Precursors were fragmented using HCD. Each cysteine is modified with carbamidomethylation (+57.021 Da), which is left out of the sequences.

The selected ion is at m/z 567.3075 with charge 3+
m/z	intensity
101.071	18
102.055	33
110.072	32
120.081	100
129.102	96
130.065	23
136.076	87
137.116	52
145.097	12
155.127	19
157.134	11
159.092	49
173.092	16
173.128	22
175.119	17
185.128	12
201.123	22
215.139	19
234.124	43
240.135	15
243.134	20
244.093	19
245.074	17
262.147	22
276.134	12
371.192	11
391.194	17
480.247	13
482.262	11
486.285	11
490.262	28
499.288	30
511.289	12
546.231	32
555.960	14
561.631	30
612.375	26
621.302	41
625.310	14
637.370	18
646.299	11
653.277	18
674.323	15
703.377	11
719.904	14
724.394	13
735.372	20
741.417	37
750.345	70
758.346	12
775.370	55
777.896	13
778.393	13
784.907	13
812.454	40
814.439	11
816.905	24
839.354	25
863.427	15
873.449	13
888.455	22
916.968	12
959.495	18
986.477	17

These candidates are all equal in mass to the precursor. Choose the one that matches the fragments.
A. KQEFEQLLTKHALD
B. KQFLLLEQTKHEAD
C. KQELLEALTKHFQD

C, KQELLEALTKHFQD. The counts of b and y ions that match are 0 for A, 0 for B and 11 for C.

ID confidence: 99%
Ion assignments: b2-H2O^2 at 120.081, y6 at 775.370, b7 at 812.454, b6 at 741.417, imm(E) at 102.055, imm(H) at 110.072, y4 at 546.231, precursor-NH3^3 at 561.631, b4 at 499.288, b5 at 612.375, y7 at 888.455, y2-H2O at 244.093, imm(Q) at 101.071, b11-H2O^2 at 637.370, y8 at 959.495, y2-NH3 at 245.074, y5 at 674.323, b2-NH3 at 240.135, b12^2 at 719.904, y13-NH3^2+i at 778.393, b6-NH3 at 724.394, y13-NH3^2 at 777.896, y8^2 at 480.247, y6-NH3 at 758.346, internal QEL at 371.192, b4-NH3 at 482.262